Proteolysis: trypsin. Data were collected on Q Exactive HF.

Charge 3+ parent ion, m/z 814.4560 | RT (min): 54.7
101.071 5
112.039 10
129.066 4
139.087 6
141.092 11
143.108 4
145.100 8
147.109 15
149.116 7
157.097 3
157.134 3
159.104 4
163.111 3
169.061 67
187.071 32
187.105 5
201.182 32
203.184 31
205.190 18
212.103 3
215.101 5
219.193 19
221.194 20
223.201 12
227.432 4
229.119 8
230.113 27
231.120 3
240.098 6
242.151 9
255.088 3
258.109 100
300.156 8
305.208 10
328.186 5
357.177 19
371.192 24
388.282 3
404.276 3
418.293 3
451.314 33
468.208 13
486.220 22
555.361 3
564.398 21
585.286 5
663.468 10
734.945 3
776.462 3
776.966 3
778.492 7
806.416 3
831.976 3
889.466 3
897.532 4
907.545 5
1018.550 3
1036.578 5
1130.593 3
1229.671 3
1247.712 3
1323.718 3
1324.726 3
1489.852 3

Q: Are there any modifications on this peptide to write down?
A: Yes. Modification list: acetylation on the N-terminus, oxidation on M9, an iTRAQ 8-plex tag on K10 and an iTRAQ 8-plex tag on K16.

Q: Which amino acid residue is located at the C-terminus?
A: Lysine, written K.

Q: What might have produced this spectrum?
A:
1) (ac)-SGALDVLQM(ox)K(itraq8)EEDVLK(itraq8) (prob. 0.90)

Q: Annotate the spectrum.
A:
b3: 258.109
b2-H2O: 169.061
y1: 451.314
b2: 187.071
a3: 230.113
b4: 371.192
b5: 486.220
y2: 564.398
int. GALD: 357.177
b5-H2O: 468.208
y3: 663.468
int. LQ: 242.151
int. LD: 229.119
int. ALD: 300.156
y4: 778.492
b3-H2O: 240.098
y6: 1036.578
y5: 907.545
b6: 585.286
int. DV: 215.101
int. LDV: 328.186
immonium Q: 101.071
int. GA: 129.066
y7^2: 734.945
int. K(itraq8)EED: 806.416

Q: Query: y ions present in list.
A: y1, y2, y3, y4, y5, y6 and y7.

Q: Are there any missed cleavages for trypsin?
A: Total missed: 1 (after K10).